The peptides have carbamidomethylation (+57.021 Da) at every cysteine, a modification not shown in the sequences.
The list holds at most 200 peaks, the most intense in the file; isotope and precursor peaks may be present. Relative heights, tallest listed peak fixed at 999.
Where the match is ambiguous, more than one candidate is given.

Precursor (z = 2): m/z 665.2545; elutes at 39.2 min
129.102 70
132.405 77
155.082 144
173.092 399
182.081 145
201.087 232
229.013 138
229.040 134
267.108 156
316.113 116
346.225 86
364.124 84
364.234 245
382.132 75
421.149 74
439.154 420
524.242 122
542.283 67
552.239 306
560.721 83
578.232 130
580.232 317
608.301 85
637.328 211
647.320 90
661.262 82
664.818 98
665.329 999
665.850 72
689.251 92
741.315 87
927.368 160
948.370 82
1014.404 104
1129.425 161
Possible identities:
* AEDSGEYHCVY	99%
Modifications: only the fixed ones; Chemical formula: C56H76N14O22S; Mass error: -2.6 ppm; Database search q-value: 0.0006; Source protein: Neuroplastin (NPTN, Q9Y639); Protein positions: 210-220; Organism: Homo sapiens; Termini: one end was not made by the enzyme
Peak labels: a2 = 173.092 | y1 = 182.081 | b2 = 201.087 | b3 = 316.113 | y7 = 927.368 | y8 = 1014.404 | y9 = 1129.425

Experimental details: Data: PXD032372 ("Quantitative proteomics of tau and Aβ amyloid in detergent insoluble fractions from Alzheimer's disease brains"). The sample was taken from Homo sapiens. Conditions of this sample: material: frontal cortex; clinical group: Alzheimer's disease. The protease used was trypsin. The fragmentation method was HCD, and the measurements were made on Orbitrap Eclipse.